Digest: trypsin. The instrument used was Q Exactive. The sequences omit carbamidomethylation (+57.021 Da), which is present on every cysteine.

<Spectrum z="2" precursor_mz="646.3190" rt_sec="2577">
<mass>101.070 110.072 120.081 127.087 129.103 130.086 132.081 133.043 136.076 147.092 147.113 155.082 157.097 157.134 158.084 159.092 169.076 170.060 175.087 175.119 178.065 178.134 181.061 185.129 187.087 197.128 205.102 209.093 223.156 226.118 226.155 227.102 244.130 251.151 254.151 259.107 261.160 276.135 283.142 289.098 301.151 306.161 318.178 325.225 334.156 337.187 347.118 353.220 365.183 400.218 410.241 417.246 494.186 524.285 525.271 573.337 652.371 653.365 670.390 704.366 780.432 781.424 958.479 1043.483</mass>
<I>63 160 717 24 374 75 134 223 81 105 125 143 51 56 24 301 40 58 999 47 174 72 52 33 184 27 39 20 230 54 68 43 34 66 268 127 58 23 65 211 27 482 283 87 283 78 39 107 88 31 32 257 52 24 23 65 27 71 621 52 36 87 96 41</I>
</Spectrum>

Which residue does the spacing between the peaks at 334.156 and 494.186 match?
A gap of 160.030 fits cysteine (C) with carbamidomethylation, residue mass 160.031.

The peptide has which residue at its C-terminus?
Lysine (K).

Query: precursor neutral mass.
M = (m/z − 1.00728) × 2 = 1290.623 Da.

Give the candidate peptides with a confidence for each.
FWCQPGVVGNK
Chance of being right: 99%

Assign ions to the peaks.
{"immonium Q": 101.070, "immonium F": 120.081, "internal PG-CO": 127.087, "y1-H2O": 129.103, "y1-NH3": 130.086, "immonium C(cam)": 133.043, "y1": 147.113, "internal PG": 155.082, "internal GV": 157.097, "immonium W": 159.092, "internal QP": 226.118, "y2-NH3": 244.130, "internal PGV": 254.151, "internal QPG": 283.142, "internal CQ": 289.098, "y3-NH3": 301.151, "a2": 306.161, "y3": 318.178, "b2": 334.156, "internal WC": 347.118, "internal PGVV": 353.220, "y4-NH3": 400.218, "internal PGVVG": 410.241, "y4": 417.246, "b3": 494.186, "internal PGVVGN": 524.285, "y6": 573.337, "y7-NH3": 653.365, "y7": 670.390, "y8-NH3": 781.424, "y9": 958.479}

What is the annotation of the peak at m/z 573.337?
m/z 573.337 is identified as y6, representing the last 6 residues (GVVGNK), charge 1+.

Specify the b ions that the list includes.
b2 and b3.